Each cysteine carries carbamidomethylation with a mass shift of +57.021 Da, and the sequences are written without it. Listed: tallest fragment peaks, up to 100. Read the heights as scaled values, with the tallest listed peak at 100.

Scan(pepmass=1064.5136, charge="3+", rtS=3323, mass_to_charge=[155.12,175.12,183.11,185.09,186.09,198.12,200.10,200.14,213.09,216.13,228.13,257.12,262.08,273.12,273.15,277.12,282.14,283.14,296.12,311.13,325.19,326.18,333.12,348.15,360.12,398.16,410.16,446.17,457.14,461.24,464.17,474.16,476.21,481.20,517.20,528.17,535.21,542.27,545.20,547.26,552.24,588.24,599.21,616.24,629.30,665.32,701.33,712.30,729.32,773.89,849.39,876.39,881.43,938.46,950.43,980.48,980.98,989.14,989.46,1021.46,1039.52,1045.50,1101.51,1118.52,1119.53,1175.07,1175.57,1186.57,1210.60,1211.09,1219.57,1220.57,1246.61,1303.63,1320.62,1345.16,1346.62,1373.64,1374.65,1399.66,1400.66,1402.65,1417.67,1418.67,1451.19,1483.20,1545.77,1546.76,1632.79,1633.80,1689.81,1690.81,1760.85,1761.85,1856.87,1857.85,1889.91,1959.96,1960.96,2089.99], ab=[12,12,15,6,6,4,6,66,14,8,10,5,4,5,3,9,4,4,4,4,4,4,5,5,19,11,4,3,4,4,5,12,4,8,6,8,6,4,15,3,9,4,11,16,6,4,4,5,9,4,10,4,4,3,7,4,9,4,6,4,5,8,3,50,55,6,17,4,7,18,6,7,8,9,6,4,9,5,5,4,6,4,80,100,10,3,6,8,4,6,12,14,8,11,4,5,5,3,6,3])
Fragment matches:
175.12 → y(1)
200.14 → a(2)
228.13 → b(2)
257.12 → int. NAA
273.15 → int. GSK
325.19 → b(3)
333.12 → int. M(+15.99)NA
348.15 → int. FEA
360.12 → int. PDM(+15.99)
461.24 → int. AIFE
474.16 → int. PDM(+15.99)N
476.21 → int. FEAQ
542.27 → y(4)
545.20 → int. PDM(+15.99)NA
616.24 → int. PDM(+15.99)NAA
629.30 → y(5)
849.39 → y(7)
950.43 → y(8)
980.48 → y(19)++
980.98 → y(19)++ iso1
1021.46 → y(9)
1039.52 → b(10)-CH4SO
1101.51 → y(10)-NH3
1118.52 → y(10)
1119.53 → y(10) iso1
1175.07 → y(22)++
1210.60 → y(23)++
1211.09 → y(23)++ iso1
1219.57 → y(11)
1220.57 → y(11) iso1
1320.62 → y(12)
1399.66 → y(13)-H2O
1400.66 → y(13)-H2O iso1
1417.67 → y(13)
1418.67 → y(13) iso1
1545.77 → y(14)
1546.76 → y(14) iso1
1632.79 → y(15)
1633.80 → y(15) iso1
1689.81 → y(16)
1690.81 → y(16) iso1
1760.85 → y(17)
1761.85 → y(17) iso1
1959.96 → y(19)
1960.96 → y(19) iso1
Rank 1: NLPDM(+15.99)NAAIFEAQAGSKPTTPATGYSGYFR 0.99
Mods: oxidation on M5
Molecular formula: C141H211N37O46S
Calculated mass: 3190.5030 Da
Precursor error: +5.0 ppm
Share of listed intensity explained: 66%
Cleavages seen: 19 of 29
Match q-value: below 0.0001
Protein: ACT domain-containing protein (PHATRDRAFT_45408, B7FXL0)
Organism: Phaeodactylum tricornutum

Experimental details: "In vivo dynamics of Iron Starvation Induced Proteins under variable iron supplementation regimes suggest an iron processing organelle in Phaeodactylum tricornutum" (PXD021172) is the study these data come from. The sample was prepared from Phaeodactylum tricornutum. Experimental condition: material: cells. Proteolysis was carried out with trypsin. MS instrument: Q Exactive Plus.